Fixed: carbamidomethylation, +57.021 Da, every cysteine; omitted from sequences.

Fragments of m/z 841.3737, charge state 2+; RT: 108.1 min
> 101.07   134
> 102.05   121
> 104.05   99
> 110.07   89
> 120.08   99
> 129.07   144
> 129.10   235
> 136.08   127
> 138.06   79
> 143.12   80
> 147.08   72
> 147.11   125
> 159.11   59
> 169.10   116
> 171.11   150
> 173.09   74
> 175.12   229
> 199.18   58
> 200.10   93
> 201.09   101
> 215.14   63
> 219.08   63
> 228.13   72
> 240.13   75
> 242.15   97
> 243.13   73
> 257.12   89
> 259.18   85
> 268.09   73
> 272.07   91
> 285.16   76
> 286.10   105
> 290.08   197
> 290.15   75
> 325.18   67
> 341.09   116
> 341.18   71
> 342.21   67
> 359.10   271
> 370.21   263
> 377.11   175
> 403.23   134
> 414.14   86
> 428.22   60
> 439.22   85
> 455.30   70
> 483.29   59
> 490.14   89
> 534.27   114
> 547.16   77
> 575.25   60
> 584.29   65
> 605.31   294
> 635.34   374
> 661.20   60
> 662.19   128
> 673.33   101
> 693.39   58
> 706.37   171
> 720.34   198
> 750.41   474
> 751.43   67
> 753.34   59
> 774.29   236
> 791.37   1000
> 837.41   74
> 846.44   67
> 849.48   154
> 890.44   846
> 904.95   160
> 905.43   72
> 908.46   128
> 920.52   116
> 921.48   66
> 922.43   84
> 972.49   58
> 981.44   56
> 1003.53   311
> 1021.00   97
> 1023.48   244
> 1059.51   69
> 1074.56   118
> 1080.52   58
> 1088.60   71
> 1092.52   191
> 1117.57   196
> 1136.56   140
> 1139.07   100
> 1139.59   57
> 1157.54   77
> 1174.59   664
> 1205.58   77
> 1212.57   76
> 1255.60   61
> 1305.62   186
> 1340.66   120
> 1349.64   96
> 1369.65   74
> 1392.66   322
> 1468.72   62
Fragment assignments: 175.12 y(1)+ +R; 290.15 y(2)+ +D; 403.23 y(3)+ +L; 534.27 y(4)+ +M; 605.31 y(5)+ +A; 720.34 y(6)+ +D; 791.37 y(7)+ +A; 890.44 y(8)+ +V; 1003.53 y(9)+ +L; 1117.57 y(10)+ +N; 1174.59 y(11)+ +G; 1305.62 y(12)+ +M; 1392.66 y(13)+ +S; 290.08 b(2)+ +EC; 377.11 b(3)+ +S; 272.07 b(2)-H2O+; 359.10 b(3)-H2O+; 490.14 b(4)-H2O+; 547.16 b(5)-H2O+; 662.19 b(6)-NH3+; 774.29 b(7)-H2O+; 102.05 a(1)+; 143.12 internal VA-CO; 171.11 internal VA; 228.13 internal NL; 285.16 internal GNL; 104.05 imm(M)
Candidates, best first:
1. ECSMGNLVADAMLDR, confident
Molecular formula: C66H112N20O25S3; Calculated monoisotopic mass: 1680.7270 Da; Error: +3.5 ppm; Share of listed intensity explained: 46%; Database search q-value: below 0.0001
Likely also present: AM[Oxidation]ENLLQKDPSINVIHTINEPAAVGAYQALK/4 at m/z 841.94, with 147.11 y(1)+; 219.08 b(2)+; 575.25 b(5)+; 693.39 y(6)+; 750.41 y(7)+; 849.48 y(8)+; 920.52 y(9)+; 1059.51 b(9)+

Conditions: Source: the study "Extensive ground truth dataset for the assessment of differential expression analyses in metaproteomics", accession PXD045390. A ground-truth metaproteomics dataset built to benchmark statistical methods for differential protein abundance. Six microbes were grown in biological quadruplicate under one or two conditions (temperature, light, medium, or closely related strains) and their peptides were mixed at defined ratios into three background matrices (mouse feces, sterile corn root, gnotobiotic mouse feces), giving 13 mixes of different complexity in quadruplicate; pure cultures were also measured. Digestion enzyme: trypsin. Fragment spectra were generated by HCD and measured on Orbitrap Exploris 480.